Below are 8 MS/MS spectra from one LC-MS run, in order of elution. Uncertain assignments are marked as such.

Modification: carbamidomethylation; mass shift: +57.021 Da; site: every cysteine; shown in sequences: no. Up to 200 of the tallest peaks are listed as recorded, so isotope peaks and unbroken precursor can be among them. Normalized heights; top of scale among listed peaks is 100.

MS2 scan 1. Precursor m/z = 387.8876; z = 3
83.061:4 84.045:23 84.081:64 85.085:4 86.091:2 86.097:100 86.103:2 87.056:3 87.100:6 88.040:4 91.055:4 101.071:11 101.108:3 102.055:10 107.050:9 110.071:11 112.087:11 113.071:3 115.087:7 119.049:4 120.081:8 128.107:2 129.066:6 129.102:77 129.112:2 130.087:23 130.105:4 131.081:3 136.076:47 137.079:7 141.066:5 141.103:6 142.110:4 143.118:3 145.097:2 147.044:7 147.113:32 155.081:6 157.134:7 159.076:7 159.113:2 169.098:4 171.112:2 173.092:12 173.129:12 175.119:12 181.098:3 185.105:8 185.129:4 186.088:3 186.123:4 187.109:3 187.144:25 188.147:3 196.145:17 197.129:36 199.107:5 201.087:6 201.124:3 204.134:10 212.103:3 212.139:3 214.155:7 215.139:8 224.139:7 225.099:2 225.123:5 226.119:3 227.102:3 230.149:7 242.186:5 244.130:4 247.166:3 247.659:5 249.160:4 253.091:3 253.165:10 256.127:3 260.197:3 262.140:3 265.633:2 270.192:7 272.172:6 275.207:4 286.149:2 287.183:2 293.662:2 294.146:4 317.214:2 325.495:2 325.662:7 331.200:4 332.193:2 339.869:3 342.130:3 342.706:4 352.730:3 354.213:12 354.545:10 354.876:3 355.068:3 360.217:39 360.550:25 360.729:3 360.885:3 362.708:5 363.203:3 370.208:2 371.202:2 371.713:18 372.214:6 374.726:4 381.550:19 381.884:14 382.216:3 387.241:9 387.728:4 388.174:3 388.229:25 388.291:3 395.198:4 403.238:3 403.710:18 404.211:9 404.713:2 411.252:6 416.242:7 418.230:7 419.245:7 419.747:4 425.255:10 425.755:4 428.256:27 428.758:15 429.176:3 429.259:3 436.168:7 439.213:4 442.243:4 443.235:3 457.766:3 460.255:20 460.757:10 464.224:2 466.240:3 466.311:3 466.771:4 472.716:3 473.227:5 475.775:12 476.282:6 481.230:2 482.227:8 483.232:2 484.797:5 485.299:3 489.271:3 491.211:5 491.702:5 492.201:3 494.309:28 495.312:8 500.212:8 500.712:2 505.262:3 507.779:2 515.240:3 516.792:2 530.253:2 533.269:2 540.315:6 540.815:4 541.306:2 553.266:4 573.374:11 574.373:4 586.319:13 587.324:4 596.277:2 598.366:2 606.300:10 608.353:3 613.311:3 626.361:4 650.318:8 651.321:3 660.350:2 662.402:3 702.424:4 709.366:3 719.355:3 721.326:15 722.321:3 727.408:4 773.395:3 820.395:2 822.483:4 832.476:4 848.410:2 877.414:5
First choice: QLLRPASTM[+15.9949]K at M+1 [high]
Peak identities: 147.113 y1, 294.146 y2, 395.198 y3, 482.227 y4, 553.266 y5, 650.318 y6, 325.662 y6²⁺, 403.710 y7²⁺, 460.255 y8²⁺, 516.792 y9²⁺, 129.102 y1-H2O, 130.087 y1-NH3, 230.149 y2-CH4SO, 418.230 y4-CH4SO, 586.319 y6-CH4SO, 293.662 y6-CH4SO²⁺, 371.713 y7-CH4SO²⁺, 428.256 y8-CH4SO²⁺, 484.797 y9-CH4SO²⁺, 224.139 b2-H2O, 225.123 b2-NH3, 494.309 b4-NH3, 247.166 b4-H2O²⁺, 247.659 b4-NH3²⁺, 662.402 b6-NH3, 374.726 b7-H2O²⁺, 425.255 b8-H2O²⁺, 101.071 a1, 214.155 a2, 381.550 p-H2O³⁺, 256.127 int. PAS, 84.045 Imm-Q-NH3, 84.081 Imm-K-NH3, 86.097 Imm-L/I, 101.108 Imm-K, 112.087 Imm-R-NH3, 129.112 Imm-R, 85.085 Imm-K-NH3+i, 87.100 Imm-L/I+i, 130.105 y1-H2O+i, 372.214 y7-CH4SO²⁺+i, 381.884 p-H2O³⁺+i, 382.216 p-H2O³⁺+2i, 404.211 y7²⁺+i, 404.713 y7²⁺+2i, 425.755 b8-H2O²⁺+i, 428.758 y8-CH4SO²⁺+i, 429.259 y8-CH4SO²⁺+2i, 460.757 y8²⁺+i, 483.232 y4+i, 485.299 y9-CH4SO²⁺+i, 495.312 b4-NH3+i, 587.324 y6-CH4SO+i, 651.321 y6+i

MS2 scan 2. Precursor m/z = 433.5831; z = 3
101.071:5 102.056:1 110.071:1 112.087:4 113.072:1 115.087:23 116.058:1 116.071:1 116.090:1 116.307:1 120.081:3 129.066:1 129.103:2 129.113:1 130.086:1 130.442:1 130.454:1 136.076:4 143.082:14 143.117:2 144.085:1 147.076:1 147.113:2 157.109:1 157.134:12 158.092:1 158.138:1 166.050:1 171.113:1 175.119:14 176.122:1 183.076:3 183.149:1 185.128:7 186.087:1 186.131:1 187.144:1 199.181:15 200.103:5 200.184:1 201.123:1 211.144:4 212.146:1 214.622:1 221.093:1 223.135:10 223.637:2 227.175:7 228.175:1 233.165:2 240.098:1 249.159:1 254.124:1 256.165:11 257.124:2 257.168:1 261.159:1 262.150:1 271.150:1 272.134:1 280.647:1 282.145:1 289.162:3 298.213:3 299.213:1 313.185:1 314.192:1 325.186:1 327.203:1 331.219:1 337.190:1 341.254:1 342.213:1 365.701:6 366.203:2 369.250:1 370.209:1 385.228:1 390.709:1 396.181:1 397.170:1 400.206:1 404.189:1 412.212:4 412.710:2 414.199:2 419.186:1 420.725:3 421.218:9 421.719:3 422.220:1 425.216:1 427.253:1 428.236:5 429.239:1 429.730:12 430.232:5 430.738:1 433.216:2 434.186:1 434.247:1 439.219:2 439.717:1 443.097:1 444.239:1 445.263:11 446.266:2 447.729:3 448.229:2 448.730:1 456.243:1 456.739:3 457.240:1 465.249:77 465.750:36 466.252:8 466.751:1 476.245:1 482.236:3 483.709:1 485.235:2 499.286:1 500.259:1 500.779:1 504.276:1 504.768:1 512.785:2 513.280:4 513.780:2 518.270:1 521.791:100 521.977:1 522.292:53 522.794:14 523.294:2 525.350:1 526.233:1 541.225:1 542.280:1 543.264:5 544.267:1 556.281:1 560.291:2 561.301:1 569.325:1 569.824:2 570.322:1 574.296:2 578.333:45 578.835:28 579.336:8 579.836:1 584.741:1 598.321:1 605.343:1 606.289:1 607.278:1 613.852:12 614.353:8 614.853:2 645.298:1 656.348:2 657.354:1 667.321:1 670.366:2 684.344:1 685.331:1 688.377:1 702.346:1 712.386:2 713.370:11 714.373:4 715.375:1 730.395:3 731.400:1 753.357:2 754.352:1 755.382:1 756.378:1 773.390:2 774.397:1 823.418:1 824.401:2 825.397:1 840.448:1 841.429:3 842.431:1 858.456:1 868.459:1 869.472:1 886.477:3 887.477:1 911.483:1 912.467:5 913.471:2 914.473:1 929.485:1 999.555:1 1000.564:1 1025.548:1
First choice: AAILAQGLDNRR at M+1 [high]
Peak identities: 175.119 y1, 331.219 y2, 445.263 y3, 223.135 y3²⁺, 560.291 y4, 280.647 y4²⁺, 337.190 y5²⁺, 730.395 y6, 365.701 y6²⁺, 858.456 y7, 429.730 y7²⁺, 929.485 y8, 465.249 y8²⁺, 521.791 y9²⁺, 578.333 y10²⁺, 613.852 y11²⁺, 143.082 b2, 256.165 b3, 369.250 b4, 157.109 y1-H2O, 158.092 y1-NH3, 314.192 y2-NH3, 427.253 y3-H2O, 428.236 y3-NH3, 214.622 y3-NH3²⁺, 542.280 y4-H2O, 543.264 y4-NH3, 272.134 y4-NH3²⁺, 656.348 y5-NH3, 712.386 y6-H2O, 713.370 y6-NH3, 840.448 y7-H2O, 841.429 y7-NH3, 420.725 y7-H2O²⁺, 421.218 y7-NH3²⁺, 911.483 y8-H2O, 912.467 y8-NH3, 456.243 y8-H2O²⁺, 456.739 y8-NH3²⁺, 1025.548 y9-NH3, 512.785 y9-H2O²⁺, 513.280 y9-NH3²⁺, 569.325 y10-H2O²⁺, 569.824 y10-NH3²⁺, 605.343 y11-NH3²⁺, 115.087 a2, 341.254 a4, 143.117 int. GL-CO, 157.134 int. AI-CO, 171.113 int. GL, 185.128 int. AI, 186.087 int. QG, 199.181 int. IL-CO, 200.103 int. AQ, 227.175 int. IL, 257.124 int. AQG, 271.150 int. NR, 298.213 int. AIL, 313.185 int. LAQ, 370.209 int. LAQG, 414.199 int. QGLD, 101.071 Imm-Q, 112.087 Imm-R-NH3, 129.113 Imm-R, 116.090 a2+i, 144.085 b2+i, 158.138 int. AI-CO+i, 176.122 y1+i, 186.131 int. AI+i, 200.184 int. IL-CO+i, 223.637 y3²⁺+i, 257.168 b3+i, 299.213 int. AIL+i, 366.203 y6²⁺+i, 421.719 y7-NH3²⁺+i, 422.220 y7-NH3²⁺+2i, 429.239 y3-NH3+i, 430.232 y7²⁺+i, 430.738 y7²⁺+2i, 446.266 y3+i, 457.240 y8-NH3²⁺+i, 465.750 y8²⁺+i, 466.252 y8²⁺+2i, 466.751 y8²⁺+3i, 513.780 y9-NH3²⁺+i, 522.292 y9²⁺+i, 522.794 y9²⁺+2i, 523.294 y9²⁺+3i, 544.267 y4-NH3+i, 570.322 y10-NH3²⁺+i, 578.835 y10²⁺+i, 579.336 y10²⁺+2i, 579.836 y10²⁺+3i, 614.353 y11²⁺+i, 614.853 y11²⁺+2i, 657.354 y5-NH3+i, 714.373 y6-NH3+i, 715.375 y6-NH3+2i, 731.400 y6+i, 842.431 y7-NH3+i, 913.471 y8-NH3+i, 914.473 y8-NH3+2i

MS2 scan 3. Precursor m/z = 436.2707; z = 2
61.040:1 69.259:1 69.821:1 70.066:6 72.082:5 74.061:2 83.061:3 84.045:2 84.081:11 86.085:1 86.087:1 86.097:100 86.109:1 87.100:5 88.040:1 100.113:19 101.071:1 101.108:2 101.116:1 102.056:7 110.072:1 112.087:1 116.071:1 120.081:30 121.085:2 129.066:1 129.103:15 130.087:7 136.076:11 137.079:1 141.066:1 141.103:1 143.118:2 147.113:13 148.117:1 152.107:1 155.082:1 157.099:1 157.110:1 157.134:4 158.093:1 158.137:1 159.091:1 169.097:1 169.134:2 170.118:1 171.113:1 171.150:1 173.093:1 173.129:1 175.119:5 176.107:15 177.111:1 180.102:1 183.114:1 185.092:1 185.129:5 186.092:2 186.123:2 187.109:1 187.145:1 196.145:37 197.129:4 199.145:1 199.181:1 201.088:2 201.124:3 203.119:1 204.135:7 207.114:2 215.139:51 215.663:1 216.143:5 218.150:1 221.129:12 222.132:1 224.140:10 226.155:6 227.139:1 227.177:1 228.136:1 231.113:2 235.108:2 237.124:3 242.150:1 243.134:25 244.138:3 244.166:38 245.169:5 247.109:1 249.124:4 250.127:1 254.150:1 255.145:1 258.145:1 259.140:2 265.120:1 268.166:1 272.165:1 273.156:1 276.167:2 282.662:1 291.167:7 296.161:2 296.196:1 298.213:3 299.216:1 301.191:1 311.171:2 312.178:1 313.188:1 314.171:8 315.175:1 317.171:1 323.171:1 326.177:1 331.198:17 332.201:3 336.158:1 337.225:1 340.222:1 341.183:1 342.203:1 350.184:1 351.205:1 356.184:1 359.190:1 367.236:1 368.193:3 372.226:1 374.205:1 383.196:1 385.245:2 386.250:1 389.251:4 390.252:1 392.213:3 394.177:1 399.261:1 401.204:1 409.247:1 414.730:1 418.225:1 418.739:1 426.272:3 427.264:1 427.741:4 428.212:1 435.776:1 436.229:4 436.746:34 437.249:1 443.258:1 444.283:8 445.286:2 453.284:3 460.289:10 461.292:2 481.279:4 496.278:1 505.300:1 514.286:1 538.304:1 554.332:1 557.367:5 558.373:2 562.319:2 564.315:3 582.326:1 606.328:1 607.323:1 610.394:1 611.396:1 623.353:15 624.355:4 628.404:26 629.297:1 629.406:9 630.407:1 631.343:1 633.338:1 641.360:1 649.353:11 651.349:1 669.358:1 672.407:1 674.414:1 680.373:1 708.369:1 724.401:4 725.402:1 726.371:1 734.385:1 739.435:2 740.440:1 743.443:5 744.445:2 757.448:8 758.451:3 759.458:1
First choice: LEAILSPK at M+1 [high]
Peak identities: 147.113 y1, 244.166 y2, 331.198 y3, 444.283 y4, 557.367 y5, 628.404 y6, 757.448 y7, 243.134 b2, 314.171 b3, 129.103 y1-H2O, 130.087 y1-NH3, 226.155 y2-H2O, 227.139 y2-NH3, 313.188 y3-H2O, 426.272 y4-H2O, 610.394 y6-H2O, 739.435 y7-H2O, 296.161 b3-H2O, 409.247 b4-H2O, 215.139 a2, 157.099 int. SP-CO, 157.134 int. AI-CO, 173.093 int. EA-CO, 173.129 int. LS-CO, 183.114 int. LS-H2O, 185.092 int. SP, 185.129 int. AI, 199.181 int. IL-CO, 201.088 int. EA, 201.124 int. LS, 227.177 int. IL, 298.213 int. AIL, 385.245 int. AILS, 70.066 Imm-P, 84.045 Imm-E-H2O, 84.081 Imm-K-NH3, 86.097 Imm-L/I, 101.108 Imm-K, 102.056 Imm-E, 87.100 Imm-L/I+i, 148.117 y1+i, 158.137 int. AI-CO+i, 216.143 a2+i, 244.138 b2+i, 245.169 y2+i, 299.216 int. AIL+i, 315.175 b3+i, 332.201 y3+i, 386.250 int. AILS+i, 445.286 y4+i, 558.373 y5+i, 611.396 y6-H2O+i, 629.406 y6+i, 630.407 y6+2i, 740.440 y7-H2O+i, 758.451 y7+i, 759.458 y7+2i

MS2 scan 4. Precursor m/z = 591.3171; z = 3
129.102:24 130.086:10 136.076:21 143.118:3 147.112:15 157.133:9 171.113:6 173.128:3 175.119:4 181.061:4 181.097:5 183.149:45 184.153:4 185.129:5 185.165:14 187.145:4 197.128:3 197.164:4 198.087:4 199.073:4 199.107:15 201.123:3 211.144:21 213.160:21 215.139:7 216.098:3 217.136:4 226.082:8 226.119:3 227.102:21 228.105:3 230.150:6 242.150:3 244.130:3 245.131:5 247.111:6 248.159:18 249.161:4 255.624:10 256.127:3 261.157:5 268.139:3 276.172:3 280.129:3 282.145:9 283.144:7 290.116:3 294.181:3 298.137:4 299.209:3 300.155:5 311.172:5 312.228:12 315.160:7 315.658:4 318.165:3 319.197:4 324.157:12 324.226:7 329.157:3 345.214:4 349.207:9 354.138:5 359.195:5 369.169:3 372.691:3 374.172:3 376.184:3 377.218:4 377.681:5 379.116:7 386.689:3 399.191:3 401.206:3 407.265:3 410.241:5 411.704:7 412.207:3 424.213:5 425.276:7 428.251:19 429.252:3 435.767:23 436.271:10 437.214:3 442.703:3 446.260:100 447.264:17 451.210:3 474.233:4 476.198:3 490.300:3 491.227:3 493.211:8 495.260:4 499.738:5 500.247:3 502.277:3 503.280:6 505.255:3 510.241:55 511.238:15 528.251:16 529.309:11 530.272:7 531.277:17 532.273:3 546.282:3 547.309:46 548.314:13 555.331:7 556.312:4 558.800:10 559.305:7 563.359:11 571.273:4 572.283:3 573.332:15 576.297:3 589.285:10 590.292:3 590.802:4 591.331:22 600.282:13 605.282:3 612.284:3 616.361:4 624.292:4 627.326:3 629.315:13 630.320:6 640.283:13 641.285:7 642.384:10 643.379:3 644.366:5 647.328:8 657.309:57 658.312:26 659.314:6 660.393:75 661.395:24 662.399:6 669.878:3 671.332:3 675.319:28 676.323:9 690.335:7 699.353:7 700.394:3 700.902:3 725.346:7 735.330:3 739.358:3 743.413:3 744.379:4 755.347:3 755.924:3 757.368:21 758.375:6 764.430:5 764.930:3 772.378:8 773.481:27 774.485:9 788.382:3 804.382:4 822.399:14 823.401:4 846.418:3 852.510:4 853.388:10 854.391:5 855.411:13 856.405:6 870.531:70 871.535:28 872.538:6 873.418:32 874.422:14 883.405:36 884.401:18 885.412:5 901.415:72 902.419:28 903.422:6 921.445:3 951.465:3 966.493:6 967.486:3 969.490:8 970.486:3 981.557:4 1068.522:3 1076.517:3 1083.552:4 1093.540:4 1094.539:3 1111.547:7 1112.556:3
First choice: ENQRFPEPIITPTTK at M+1 [high]
Peak identities: 147.112 y1, 248.159 y2, 349.207 y3, 446.260 y4, 547.309 y5, 660.393 y6, 773.481 y7, 870.531 y8, 435.767 y8²⁺, 700.394 y12²⁺, 764.430 y13²⁺, 528.251 b4, 675.319 b5, 772.378 b6, 386.689 b6²⁺, 901.415 b7, 451.210 b7²⁺, 499.738 b8²⁺, 1111.547 b9, 129.102 y1-H2O, 130.086 y1-NH3, 230.150 y2-H2O, 428.251 y4-H2O, 642.384 y6-H2O, 852.510 y8-H2O, 981.557 y9-H2O, 755.924 y13-NH3²⁺, 226.082 b2-H2O, 354.138 b3-H2O, 510.241 b4-H2O, 255.624 b4-H2O²⁺, 657.309 b5-H2O, 329.157 b5-H2O²⁺, 755.347 b6-NH3, 377.681 b6-H2O²⁺, 883.405 b7-H2O, 442.703 b7-NH3²⁺, 491.227 b8-NH3²⁺, 1093.540 b9-H2O, 216.098 a2, 647.328 a5, 744.379 a6, 873.418 a7, 1083.552 a9, 171.113 int. TP-CO, 181.097 int. TP-H2O, 183.149 int. PI-CO, 187.145 int. IT-CO, 197.128 int. IT-H2O, 199.107 int. TP, 211.144 int. PI, 215.139 int. IT, 227.102 int. PE, 282.145 int. TPT-H2O, 300.155 int. TPT, 324.157 int. PEP, 324.226 int. PII, 374.172 int. FPE, 401.206 int. TPTT, 425.276 int. PIIT, 530.272 int. RFPE, 546.282 int. NQRF, 184.153 int. PI-CO+i, 228.105 int. PE+i, 249.161 y2+i, 256.127 b4-H2O²⁺+i, 429.252 y4-H2O+i, 436.271 y8²⁺+i, 447.264 y4+i, 531.277 int. RFPE+i, 548.314 y5+i, 658.312 b5-H2O+i, 659.314 b5-H2O+2i, 661.395 y6+i, 662.399 y6+2i, 676.323 b5+i, 700.902 y12²⁺+i, 764.930 y13²⁺+i, 774.485 y7+i, 871.535 y8+i, 872.538 y8+2i, 874.422 a7+i, 884.401 b7-H2O+i, 885.412 b7-H2O+2i, 902.419 b7+i, 903.422 b7+2i, 1094.539 b9-H2O+i, 1112.556 b9+i

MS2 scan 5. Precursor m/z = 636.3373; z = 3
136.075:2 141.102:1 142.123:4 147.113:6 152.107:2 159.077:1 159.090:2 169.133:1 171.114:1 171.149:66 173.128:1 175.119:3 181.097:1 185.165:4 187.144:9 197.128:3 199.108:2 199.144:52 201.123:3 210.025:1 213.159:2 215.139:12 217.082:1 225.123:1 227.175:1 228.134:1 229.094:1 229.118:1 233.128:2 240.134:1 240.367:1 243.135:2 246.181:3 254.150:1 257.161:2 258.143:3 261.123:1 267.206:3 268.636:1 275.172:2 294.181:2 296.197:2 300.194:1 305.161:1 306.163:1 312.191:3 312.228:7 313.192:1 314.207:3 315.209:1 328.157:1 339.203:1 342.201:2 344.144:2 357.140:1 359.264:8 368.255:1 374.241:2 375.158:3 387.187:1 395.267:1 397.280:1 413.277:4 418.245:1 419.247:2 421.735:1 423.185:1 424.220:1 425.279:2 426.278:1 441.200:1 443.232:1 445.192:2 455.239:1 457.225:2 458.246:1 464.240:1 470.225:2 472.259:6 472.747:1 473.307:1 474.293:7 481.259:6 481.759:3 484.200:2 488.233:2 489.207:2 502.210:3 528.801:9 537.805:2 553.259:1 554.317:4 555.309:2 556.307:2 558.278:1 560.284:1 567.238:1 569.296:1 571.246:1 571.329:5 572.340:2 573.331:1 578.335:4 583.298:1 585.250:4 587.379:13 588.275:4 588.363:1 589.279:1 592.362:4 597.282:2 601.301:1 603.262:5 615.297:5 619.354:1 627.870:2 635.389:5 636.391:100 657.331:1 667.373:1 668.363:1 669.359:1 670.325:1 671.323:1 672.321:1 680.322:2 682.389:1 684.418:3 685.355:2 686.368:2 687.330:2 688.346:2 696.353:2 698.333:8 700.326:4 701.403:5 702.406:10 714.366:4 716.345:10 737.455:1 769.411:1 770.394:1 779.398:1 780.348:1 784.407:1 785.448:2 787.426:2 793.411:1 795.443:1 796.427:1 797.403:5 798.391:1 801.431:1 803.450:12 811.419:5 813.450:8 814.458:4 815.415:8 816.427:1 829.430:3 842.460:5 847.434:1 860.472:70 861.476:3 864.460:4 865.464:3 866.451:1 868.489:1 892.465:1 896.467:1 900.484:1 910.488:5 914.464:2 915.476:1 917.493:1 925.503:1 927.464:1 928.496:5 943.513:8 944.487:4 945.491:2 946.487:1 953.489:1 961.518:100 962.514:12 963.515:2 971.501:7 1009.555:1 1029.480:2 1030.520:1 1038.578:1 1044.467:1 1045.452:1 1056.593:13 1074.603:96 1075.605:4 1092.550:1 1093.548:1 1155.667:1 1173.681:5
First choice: KMPTIIEMPYNNVVQK at M+2 [high]
Peak identities: 147.113 y1, 275.172 y2, 374.241 y3, 473.307 y4, 294.181 y5²⁺, 701.403 y6, 864.460 y7, 961.518 y8, 481.259 y8²⁺, 1092.550 y9, 458.246 b4, 571.329 b5, 684.418 b6, 813.450 b7, 944.487 b8, 472.747 b8²⁺, 257.161 y2-H2O, 258.143 y2-NH3, 847.434 y7-NH3, 424.220 y7-NH3²⁺, 795.443 b7-H2O, 796.427 b7-NH3, 927.464 b8-NH3, 464.240 b8-NH3²⁺, 136.075 Imm-Y, 481.759 y8²⁺+i, 702.406 y6+i, 814.458 b7+i, 865.464 y7+i, 945.491 b8+i, 946.487 b8+2i, 962.514 y8+i, 963.515 y8+2i, 1093.548 y9+i

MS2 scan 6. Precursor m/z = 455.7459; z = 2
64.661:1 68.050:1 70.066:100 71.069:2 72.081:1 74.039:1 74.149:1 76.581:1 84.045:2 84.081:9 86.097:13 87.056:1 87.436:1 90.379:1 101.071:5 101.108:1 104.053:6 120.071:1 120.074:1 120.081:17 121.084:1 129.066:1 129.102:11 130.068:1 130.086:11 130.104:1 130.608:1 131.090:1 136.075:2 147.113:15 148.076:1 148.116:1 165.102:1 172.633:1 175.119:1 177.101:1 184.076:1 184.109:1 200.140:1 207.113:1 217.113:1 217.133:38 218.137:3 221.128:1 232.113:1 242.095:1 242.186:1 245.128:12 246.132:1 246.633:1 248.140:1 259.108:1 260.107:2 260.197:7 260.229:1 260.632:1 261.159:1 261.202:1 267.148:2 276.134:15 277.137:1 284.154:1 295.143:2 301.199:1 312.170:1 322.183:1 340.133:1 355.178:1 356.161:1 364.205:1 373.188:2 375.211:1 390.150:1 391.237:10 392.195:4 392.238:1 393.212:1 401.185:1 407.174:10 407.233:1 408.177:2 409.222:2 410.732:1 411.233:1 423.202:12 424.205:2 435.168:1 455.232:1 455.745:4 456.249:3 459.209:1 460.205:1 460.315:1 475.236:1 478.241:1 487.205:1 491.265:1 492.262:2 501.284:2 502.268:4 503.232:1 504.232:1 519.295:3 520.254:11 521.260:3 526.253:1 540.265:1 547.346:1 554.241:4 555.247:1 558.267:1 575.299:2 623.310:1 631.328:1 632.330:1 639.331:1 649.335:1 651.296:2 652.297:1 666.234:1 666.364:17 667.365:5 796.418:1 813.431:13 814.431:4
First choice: PFFQMLK [high]
Peak identities: 147.113 y1, 260.197 y2, 391.237 y3, 519.295 y4, 666.364 y5, 813.431 y6, 245.128 b2, 392.195 b3, 520.254 b4, 651.296 b5, 129.102 y1-H2O, 130.086 y1-NH3, 242.186 y2-H2O, 501.284 y4-H2O, 502.268 y4-NH3, 649.335 y5-NH3, 503.232 b4-NH3, 217.133 a2, 364.205 a3, 492.262 a4, 455.745 p²⁺, 232.113 int. QM-CO, 248.140 int. FQ-CO, 260.107 int. QM, 267.148 int. FF-CO, 276.134 int. FQ, 295.143 int. FF, 373.188 int. QML, 407.174 int. FQM, 423.202 int. FFQ, 554.241 int. FFQM, 70.066 Imm-P, 84.045 Imm-Q-NH3, 84.081 Imm-K-NH3, 86.097 Imm-L/I, 101.071 Imm-Q, 101.108 Imm-K, 104.053 Imm-M, 120.081 Imm-F, 71.069 Imm-P+i, 121.084 Imm-F+i, 130.104 y1-H2O+i, 131.090 y1-NH3+i, 148.116 y1+i, 218.137 a2+i, 246.132 b2+i, 277.137 int. FQ+i, 392.238 y3+i, 408.177 int. FQM+i, 424.205 int. FFQ+i, 456.249 p²⁺+i, 521.260 b4+i, 555.247 int. FFQM+i, 652.297 b5+i, 667.365 y5+i, 814.431 y6+i

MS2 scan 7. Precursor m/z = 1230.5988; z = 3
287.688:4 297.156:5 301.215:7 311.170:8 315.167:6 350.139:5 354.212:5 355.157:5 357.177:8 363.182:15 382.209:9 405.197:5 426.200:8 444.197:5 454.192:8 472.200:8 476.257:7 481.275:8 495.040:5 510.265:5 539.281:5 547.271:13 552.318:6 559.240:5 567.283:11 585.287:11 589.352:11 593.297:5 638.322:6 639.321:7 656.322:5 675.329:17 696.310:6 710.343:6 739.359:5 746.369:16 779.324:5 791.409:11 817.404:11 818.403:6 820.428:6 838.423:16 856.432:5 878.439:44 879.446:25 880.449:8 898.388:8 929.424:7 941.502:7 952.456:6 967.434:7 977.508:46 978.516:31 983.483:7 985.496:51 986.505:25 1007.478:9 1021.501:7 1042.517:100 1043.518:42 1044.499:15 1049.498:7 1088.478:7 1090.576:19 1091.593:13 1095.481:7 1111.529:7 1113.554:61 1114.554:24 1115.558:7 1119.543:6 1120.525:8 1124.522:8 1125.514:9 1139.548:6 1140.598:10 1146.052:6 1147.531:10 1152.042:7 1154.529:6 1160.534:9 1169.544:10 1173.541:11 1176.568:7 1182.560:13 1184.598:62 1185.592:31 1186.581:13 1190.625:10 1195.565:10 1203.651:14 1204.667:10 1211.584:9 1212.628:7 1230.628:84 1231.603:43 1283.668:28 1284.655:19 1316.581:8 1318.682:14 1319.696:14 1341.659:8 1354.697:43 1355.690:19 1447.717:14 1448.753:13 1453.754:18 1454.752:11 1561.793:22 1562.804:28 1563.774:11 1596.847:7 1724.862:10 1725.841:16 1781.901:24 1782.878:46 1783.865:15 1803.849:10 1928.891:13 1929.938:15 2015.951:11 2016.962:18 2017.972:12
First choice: DVTVEGINAAMKAAATESFGYNEDLIVSSDIIGMR at M+2 [low] or DVTVEGIN[+0.9840]AAMKAAATESFGYNEDLIVSSDIIGMR at M+1 [very low] or DVTVEGINAAMKAAATESFGYN[+0.9840]EDLIVSSDIIGMR at M+1 [very low]
Peak identities, taking the likeliest candidate: 363.182 y3, 476.257 y4, 589.352 y5, 791.409 y7, 878.439 y8, 977.508 y9, 1090.576 y10, 1318.682 y12, 1561.793 y14, 1724.862 y15, 1781.901 y16, 2015.951 y18, 1563.774 y30-H2O²⁺, 952.456 b10-H2O, 1176.568 b23-H2O²⁺, 879.446 y8+i, 880.449 y8+2i, 978.516 y9+i, 1319.696 y12+i, 1562.804 y14+i, 2016.962 y18+i, 2017.972 y18+2i

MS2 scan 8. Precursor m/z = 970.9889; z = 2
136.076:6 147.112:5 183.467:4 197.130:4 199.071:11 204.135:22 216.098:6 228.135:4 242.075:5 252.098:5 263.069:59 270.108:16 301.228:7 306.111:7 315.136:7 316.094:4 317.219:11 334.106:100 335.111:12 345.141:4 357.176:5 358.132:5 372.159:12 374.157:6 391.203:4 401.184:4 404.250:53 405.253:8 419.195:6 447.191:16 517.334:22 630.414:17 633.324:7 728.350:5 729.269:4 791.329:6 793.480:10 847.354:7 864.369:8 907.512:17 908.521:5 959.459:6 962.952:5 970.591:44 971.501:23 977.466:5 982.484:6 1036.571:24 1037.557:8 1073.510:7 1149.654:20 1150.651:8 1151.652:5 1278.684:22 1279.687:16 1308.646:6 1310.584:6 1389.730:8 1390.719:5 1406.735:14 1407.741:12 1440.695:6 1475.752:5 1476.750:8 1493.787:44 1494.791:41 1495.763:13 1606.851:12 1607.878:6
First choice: M[+15.9949]DALSQELENYLISLGK at M+1 [high]
Peak identities: 147.112 y1, 204.135 y2, 317.219 y3, 404.250 y4, 517.334 y5, 630.414 y6, 793.480 y7, 907.512 y8, 1036.571 y9, 1149.654 y10, 1278.684 y11, 1406.735 y12, 1493.787 y13, 1606.851 y14, 263.069 b2, 334.106 b3, 447.191 b4, 791.329 b7, 1389.730 y12-NH3, 1475.752 y13-H2O, 1476.750 y13-NH3, 199.071 b2-CH4SO, 270.108 b3-CH4SO, 316.094 b3-H2O, 306.111 a3, 419.195 a4, 216.098 int. SQ, 345.141 int. SQE, 357.176 int. LEN, 136.076 Imm-Y, 335.111 b3+i, 405.253 y4+i, 908.521 y8+i, 1150.651 y10+i, 1151.652 y10+2i, 1279.687 y11+i, 1407.741 y12+i, 1494.791 y13+i

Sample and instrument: The sample derives from Segatella baroniae B14. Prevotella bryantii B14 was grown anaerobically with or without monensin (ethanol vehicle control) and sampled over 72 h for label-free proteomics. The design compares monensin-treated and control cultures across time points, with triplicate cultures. Sample details: strain: B14; material: cells; medium: M2-B. Proteins were cut into peptides with trypsin. For these measurements the instrument was Q Exactive HF and fragmentation was done by HCD.